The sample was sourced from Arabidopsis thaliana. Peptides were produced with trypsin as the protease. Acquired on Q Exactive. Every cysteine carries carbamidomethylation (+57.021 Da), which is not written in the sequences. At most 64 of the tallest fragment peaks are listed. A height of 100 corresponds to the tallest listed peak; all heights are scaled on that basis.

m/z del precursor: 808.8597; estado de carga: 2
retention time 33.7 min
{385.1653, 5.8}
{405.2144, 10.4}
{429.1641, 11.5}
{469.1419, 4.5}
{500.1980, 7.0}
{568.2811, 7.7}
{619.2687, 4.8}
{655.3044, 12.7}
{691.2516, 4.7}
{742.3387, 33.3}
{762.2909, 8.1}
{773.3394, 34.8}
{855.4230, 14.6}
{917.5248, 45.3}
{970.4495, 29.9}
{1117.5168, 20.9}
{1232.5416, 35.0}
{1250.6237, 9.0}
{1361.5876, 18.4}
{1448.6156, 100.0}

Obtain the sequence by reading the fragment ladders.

Neutral precursor mass: 1615.705 Da, from m/z 808.8597 at charge 2+.

In the y series, reading runs from the C-terminus and begins at water plus a proton (19.018):
y? 405.2144: +386.1966 = a gap that this step does not resolve
y? 568.2811: +163.0667 = Y
y? 655.3044: +87.0233 = S
y? 742.3387: +87.0343 = S
y? 855.4230: +113.0843 = L/I
y? 970.4495: +115.0265 = D
y? 1117.5168: +147.0673 = F
y? 1232.5416: +115.0248 = D
y? 1361.5876: +129.0460 = E
y? 1448.6156: +87.0280 = S
MH+ - last y ion: 168.10 = a gap that may be A + P (this step gives no order)

We read the b series from the N-terminus, starting from a proton (1.007):
b? 500.1980: +499.1907 = a gap that this step does not resolve
b? 762.2909: +262.0929 = a gap that may be D + F, or M + M (this step gives no order)

These steps get as far as [gap 168.10]SEDFDLSSY[gap 386.1966], leaving the gaps open. L = Leu or Ile.

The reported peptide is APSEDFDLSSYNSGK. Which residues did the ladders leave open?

The gap of 168.10 is AP, calculated 168.090.
The gap of 386.1966 is NSGK, calculated 386.191.
The whole peptide comes to 1615.700 Da, against 1615.705 measured.

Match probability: 0.99
Peaks accounted for:
- 405.2144: y4
- 568.2811: y5 +Y
- 655.3044: y6 +S
- 742.3387: y7 +S
- 855.4230: y8 +L
- 970.4495: y9 +D
- 1117.5168: y10 +F
- 1232.5416: y11 +D
- 1361.5876: y12 +E
- 1448.6156: y13 +S
- 773.3394: y14^2 +P
- 500.1980: b5
- 762.2909: b7 +FD
- 429.1641: internal PSED